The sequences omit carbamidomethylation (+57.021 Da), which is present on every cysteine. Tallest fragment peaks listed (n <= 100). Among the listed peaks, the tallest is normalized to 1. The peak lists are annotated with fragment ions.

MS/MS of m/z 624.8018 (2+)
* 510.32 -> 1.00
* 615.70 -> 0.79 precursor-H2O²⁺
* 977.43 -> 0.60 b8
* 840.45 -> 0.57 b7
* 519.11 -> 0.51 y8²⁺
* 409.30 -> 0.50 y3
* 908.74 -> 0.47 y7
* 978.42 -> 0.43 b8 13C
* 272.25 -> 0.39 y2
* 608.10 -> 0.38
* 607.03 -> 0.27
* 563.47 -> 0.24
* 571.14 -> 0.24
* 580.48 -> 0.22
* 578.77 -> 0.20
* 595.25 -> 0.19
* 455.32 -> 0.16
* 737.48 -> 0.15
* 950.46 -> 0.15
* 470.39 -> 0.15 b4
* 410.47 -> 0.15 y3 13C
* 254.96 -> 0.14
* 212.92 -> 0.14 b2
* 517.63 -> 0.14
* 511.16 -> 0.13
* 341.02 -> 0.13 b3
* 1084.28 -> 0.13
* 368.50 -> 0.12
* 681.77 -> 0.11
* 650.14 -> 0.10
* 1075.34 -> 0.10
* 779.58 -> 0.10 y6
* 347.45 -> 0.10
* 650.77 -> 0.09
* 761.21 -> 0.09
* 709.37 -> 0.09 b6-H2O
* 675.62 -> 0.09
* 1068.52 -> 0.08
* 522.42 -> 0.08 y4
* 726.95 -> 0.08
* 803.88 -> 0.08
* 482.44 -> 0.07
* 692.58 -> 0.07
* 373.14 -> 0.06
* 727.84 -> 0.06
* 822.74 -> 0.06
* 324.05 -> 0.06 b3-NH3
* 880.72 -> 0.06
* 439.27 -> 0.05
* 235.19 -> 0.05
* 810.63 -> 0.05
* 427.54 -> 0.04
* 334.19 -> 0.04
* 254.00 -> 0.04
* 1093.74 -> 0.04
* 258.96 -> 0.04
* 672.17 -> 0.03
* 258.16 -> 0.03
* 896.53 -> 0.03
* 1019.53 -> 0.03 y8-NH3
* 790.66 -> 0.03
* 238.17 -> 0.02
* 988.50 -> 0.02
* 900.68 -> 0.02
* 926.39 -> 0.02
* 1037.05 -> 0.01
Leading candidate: [Delta:H(2)C(2)]-ADQEEQIHPR (confidence 80%)

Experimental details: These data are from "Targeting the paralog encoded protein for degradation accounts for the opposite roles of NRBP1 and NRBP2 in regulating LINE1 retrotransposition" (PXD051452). Sampled organism(s): Homo sapiens. The sample: strain: MCF-7; material: cells; extract: immunoprecipitate, in-gel trypsin digest. Enzyme used for proteolysis: trypsin. Fragment tolerance: 0.5 m/z.